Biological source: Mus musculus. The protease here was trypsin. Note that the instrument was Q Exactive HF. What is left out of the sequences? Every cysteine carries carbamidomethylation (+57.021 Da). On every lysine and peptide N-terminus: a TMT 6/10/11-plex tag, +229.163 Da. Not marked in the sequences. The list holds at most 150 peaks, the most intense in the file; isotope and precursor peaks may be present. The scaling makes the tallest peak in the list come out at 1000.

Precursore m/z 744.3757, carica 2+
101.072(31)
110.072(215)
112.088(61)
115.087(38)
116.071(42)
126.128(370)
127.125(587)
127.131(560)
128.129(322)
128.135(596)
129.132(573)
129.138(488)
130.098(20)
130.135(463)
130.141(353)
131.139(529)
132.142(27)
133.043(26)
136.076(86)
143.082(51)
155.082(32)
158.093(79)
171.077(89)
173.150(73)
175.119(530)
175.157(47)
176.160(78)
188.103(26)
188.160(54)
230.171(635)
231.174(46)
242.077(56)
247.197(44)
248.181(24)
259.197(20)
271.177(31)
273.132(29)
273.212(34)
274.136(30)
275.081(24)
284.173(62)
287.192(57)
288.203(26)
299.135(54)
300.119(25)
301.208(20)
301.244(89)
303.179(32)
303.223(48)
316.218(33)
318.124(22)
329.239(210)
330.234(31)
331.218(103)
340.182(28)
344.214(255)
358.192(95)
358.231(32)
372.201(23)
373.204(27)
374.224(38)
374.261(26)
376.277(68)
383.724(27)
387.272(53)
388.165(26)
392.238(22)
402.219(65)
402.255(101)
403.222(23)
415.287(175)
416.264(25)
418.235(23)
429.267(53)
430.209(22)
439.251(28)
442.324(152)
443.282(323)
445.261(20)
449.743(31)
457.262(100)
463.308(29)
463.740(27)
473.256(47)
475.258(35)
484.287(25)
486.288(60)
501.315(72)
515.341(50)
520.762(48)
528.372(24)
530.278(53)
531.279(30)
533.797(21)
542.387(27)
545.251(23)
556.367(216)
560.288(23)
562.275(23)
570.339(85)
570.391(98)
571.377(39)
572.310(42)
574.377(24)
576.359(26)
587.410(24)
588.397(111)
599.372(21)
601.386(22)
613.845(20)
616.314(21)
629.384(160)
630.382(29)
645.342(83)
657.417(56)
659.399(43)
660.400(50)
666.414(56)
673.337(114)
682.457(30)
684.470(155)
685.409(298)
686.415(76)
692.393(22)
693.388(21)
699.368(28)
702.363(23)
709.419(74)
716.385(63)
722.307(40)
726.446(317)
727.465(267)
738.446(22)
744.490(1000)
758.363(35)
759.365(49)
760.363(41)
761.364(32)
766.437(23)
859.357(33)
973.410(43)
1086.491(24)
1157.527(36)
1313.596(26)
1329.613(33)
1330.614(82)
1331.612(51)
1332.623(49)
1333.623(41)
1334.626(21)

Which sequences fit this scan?
TALNHCNLCR (0.98)

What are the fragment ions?
175.119: y1, 562.275: y4, 722.307: y5, 973.410: y7, 1086.491: y8, 1157.527: y9, 331.218: b1, 402.255: b2, 515.341: b3, 629.384: b4, 766.437: b5, 383.724: b5^2+, 463.740: b6^2+, 520.762: b7^2+, 158.093: y1-NH3, 318.124: y2-NH3, 545.251: y4-NH3, 303.223: a1, 374.261: a2, 601.386: a4, 738.446: a5, 110.072: immonium H, 112.088: immonium R-NH3, 133.043: immonium C(cam), 230.171: whole tag, 126.128: reporter, 127.125: reporter, 127.131: reporter, 128.129: reporter, 128.135: reporter, 129.132: reporter, 129.138: reporter, 130.135: reporter, 130.141: reporter, 131.139: reporter, 132.142: reporter isotope, 231.174: whole tag isotope, 630.382: b4 isotope

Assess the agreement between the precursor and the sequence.
With a calculated m/z of 744.3741, the error comes to +2.2 ppm.